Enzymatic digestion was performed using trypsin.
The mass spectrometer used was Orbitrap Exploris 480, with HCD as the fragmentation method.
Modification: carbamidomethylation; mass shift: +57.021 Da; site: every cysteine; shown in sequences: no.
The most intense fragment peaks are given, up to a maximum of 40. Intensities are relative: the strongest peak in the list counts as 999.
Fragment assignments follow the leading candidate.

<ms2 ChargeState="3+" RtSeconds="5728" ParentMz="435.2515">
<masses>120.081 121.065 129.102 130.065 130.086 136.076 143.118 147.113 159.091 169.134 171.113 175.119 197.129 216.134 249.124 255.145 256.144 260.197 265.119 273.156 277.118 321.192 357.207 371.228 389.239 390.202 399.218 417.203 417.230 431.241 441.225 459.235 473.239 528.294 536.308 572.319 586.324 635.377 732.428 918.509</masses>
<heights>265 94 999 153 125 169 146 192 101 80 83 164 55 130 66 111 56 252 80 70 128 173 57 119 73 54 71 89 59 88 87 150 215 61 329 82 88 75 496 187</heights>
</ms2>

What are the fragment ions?
  147.113 y1
  260.197 y2
  389.239 y3
  536.308 y4
  635.377 y5
  732.428 y6
  918.509 y7
  171.113 b2
  572.319 b5
  129.102 y1-18
  130.086 y1-17
  371.228 y3-18
  143.118 a2
  169.134 int(PV-28)
  197.129 int(PV)
  216.134 int(SK)
  249.124 int(FE-28)
  255.145 int(GSK-18)
  273.156 int(GSK)
  277.118 int(FE)
  390.202 int(FEL)
  459.235 int(GSKW)
  473.239 int(PVFE)
  586.324 int(PVFEL)
  120.081 Imm-F
  159.091 Imm-W

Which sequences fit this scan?
LGSKWPVFELK
Confidence: near certain

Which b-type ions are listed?
b2 and b5.